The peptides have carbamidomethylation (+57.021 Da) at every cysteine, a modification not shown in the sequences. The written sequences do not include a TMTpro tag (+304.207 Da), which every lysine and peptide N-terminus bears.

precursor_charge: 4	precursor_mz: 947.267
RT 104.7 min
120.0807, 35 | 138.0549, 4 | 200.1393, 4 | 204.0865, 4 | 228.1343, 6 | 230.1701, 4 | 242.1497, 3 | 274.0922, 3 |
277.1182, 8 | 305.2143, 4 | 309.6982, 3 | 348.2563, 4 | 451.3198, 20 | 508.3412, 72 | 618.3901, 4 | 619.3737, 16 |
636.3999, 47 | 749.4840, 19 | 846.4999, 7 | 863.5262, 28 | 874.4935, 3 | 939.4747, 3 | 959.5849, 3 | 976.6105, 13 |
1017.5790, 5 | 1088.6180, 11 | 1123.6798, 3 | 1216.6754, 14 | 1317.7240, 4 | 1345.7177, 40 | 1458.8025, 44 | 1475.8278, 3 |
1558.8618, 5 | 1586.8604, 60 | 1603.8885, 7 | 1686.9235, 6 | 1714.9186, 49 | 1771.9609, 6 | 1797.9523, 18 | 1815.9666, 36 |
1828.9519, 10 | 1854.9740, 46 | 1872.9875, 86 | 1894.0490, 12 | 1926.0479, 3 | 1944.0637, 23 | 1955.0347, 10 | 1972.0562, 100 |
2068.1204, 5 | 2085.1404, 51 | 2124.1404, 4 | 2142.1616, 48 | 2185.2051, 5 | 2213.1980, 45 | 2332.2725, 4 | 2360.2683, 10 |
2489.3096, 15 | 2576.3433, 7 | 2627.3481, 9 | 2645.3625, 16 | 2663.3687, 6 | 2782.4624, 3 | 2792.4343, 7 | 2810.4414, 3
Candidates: {"RLEQWAQELQQTGVLGAFESSFLNLQGK": 0.99}
Modified residues: only the fixed ones
Formula: C158[13C]14H271N41[15N]4O50
Intensity explained: 93%
Bond coverage: 23 of 27
Protein match: Laminin subunit beta-2 (Lamb2, P15800)
Organism: Rattus norvegicus
Marked peaks:
120.0807, 35 [Imm-F] | 138.0549, 4 [?] | 200.1393, 4 [int(LN-CO)] | 204.0865, 4 [?] | 228.1343, 6 [int(LN)] | 230.1701, 4 [?] | 242.1497, 3 [int(LQ)] | 274.0922, 3 [?] |
277.1182, 8 [int(FE)] | 305.2143, 4 [intact tag] | 309.6982, 3 [?] | 348.2563, 4 [?] | 451.3198, 20 [y1] | 508.3412, 72 [y2] | 618.3901, 4 [y3-H2O] | 619.3737, 16 [y3-NH3] |
636.3999, 47 [y3] | 749.4840, 19 [y4] | 846.4999, 7 [y5-NH3] | 863.5262, 28 [y5] | 874.4935, 3 [?] | 939.4747, 3 [?] | 959.5849, 3 [y6-NH3] | 976.6105, 13 [y6] |
1017.5790, 5 [b5] | 1088.6180, 11 [b6] | 1123.6798, 3 [y7] | 1216.6754, 14 [b7] | 1317.7240, 4 [a8] | 1345.7177, 40 [b8] | 1458.8025, 44 [b9] | 1475.8278, 3 [?] |
1558.8618, 5 [a10] | 1586.8604, 60 [b10] | 1603.8885, 7 [?] | 1686.9235, 6 [a11] | 1714.9186, 49 [b11] | 1771.9609, 6 [?] | 1797.9523, 18 [b12-H2O] | 1815.9666, 36 [b12] |
1828.9519, 10 [?] | 1854.9740, 46 [b13-H2O] | 1872.9875, 86 [b13] | 1894.0490, 12 [?] | 1926.0479, 3 [?] | 1944.0637, 23 [a14] | 1955.0347, 10 [b14-NH3] | 1972.0562, 100 [b14] |
2068.1204, 5 [b15-NH3] | 2085.1404, 51 [b15] | 2124.1404, 4 [b16-H2O] | 2142.1616, 48 [b16] | 2185.2051, 5 [a17] | 2213.1980, 45 [b17] | 2332.2725, 4 [a18] | 2360.2683, 10 [b18] |
2489.3096, 15 [b19] | 2576.3433, 7 [b20] | 2627.3481, 9 [?] | 2645.3625, 16 [b21-H2O] | 2663.3687, 6 [b21] | 2782.4624, 3 [a22] | 2792.4343, 7 [b22-H2O] | 2810.4414, 3 [b22]

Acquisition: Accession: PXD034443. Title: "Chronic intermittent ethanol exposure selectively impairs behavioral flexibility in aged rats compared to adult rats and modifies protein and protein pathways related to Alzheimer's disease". organism=Rattus norvegicus. Proteins were cut into peptides with trypsin. What were the spectra measured on? Q Exactive HF.